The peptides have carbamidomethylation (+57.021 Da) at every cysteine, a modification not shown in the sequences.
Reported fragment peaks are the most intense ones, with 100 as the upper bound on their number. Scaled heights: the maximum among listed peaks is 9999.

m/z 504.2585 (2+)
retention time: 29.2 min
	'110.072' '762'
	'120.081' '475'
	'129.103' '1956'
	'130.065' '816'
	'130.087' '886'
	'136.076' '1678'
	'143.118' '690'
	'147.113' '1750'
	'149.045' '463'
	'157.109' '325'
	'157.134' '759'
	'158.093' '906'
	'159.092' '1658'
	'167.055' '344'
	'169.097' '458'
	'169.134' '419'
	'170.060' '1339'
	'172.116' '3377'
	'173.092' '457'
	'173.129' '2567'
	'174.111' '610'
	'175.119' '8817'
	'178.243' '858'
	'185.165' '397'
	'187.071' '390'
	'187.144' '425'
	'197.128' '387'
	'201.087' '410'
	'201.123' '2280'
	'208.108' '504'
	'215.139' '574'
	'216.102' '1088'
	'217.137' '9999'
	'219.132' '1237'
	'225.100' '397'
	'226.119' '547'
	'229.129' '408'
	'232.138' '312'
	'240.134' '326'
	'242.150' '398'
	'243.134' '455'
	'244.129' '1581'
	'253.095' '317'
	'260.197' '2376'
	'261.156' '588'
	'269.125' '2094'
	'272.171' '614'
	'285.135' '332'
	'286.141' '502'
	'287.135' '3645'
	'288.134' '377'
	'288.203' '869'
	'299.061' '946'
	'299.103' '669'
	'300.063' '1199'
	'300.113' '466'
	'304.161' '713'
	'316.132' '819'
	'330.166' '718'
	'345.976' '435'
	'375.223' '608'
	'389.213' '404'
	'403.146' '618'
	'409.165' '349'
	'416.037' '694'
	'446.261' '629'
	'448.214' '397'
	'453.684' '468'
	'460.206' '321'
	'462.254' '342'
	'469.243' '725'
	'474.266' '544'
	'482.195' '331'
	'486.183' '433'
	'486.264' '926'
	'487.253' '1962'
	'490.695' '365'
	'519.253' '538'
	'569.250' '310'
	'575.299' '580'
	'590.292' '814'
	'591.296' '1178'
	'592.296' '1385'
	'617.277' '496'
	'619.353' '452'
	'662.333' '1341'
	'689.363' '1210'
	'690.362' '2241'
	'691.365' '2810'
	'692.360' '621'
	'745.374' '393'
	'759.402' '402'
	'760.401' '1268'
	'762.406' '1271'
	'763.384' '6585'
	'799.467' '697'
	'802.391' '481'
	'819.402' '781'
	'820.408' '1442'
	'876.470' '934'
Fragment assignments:
m/z 129.103: y1-H2O
m/z 130.087: y1-NH3
m/z 147.113: y1
m/z 217.137: a2
m/z 260.197: y2
m/z 375.223: y3
m/z 403.146: int SEAD
m/z 446.261: y4
m/z 575.299: y5
m/z 662.333: y6
m/z 745.374: y7-H2O
m/z 763.384: y7
m/z 876.470: y8
Candidates, best first:
- MITSEADIK 0.99
Modified residues: none
Monoisotopic mass: 1006.5005 Da
Precursor mass error: +1.9 ppm
Explained intensity: 26%
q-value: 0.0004

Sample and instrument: Source organism: Moorella thermoacetica ATCC 39073. Sample conditions: strain: ATCC 39073. The peptides come from proteins digested with trypsin. Fragmentation was carried out by HCD, with Orbitrap Fusion Lumos as the instrument.